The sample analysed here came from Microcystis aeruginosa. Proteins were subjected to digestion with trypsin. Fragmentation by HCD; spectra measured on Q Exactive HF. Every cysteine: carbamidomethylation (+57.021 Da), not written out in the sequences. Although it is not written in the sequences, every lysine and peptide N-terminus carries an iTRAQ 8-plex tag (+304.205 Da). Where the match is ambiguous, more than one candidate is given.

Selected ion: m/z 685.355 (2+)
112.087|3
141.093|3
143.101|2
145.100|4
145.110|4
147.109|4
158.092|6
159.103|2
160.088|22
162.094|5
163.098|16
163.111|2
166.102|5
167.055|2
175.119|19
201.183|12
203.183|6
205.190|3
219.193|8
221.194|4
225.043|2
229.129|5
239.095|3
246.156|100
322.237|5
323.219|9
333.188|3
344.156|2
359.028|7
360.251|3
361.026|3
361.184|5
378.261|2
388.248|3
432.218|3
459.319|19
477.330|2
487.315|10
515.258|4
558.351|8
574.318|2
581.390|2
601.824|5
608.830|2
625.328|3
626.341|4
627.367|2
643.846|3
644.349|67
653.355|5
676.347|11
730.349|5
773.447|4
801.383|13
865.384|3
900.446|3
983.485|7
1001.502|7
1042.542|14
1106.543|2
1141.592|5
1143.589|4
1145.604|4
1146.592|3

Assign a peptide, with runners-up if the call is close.
TVASQM(ox)ADAR (confidence 99%)

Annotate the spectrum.
y1	175.12
y2	246.16
y3	361.18
y4	432.22
y8	865.38
y1-NH3	158.09
y2-NH3	229.13
y3-NH3	344.16
y5-CH4SO	515.26
y7-CH4SO	730.35
y8-CH4SO	801.38
y9-CH4SO	900.45
b2-H2O	487.32
b3-H2O	558.35
b5-H2O	773.45
b8-H2O	1106.54
a1	378.26
a2	477.33
parent-CH4SO++	653.36
parent-H2O++	676.35
imm(R-NH3)	112.09